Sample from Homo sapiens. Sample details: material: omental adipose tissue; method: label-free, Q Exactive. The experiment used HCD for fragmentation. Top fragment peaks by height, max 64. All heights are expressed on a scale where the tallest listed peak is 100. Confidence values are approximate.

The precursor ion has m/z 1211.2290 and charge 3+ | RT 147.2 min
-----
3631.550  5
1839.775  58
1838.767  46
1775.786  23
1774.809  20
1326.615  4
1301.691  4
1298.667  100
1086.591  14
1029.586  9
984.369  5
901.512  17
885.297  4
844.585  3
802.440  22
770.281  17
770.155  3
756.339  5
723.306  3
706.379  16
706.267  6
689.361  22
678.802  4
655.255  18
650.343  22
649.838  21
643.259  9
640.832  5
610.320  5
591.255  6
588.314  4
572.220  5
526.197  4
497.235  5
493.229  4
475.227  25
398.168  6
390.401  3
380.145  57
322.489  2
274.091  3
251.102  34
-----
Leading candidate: (carb)-DFENEMATAASSSSLEKSYELPDGQVITIGNER
Probability correct: 0.90
Next best: none
PTMs: carbamylation on the N-terminus
Formula: C152H239N41O60S
Error: +0.6 ppm
Observed mass: 3630.665 Da
Explained peaks: 380.145 is int SYE | 398.168 is int PDGQ | 475.227 is y4 | 493.229 is int SYEL | 497.235 is int PDGQV | 588.314 is y5 | 610.320 is int PDGQVI | 640.832 is y12-H2O++ | 649.838 is y12++ | 650.343 is y12++ isotope | 689.361 is y6 | 706.379 is y13++ | 802.440 is y7 | 901.512 is y8 | 1029.586 is y9 | 1086.591 is y10 | 1298.667 is y12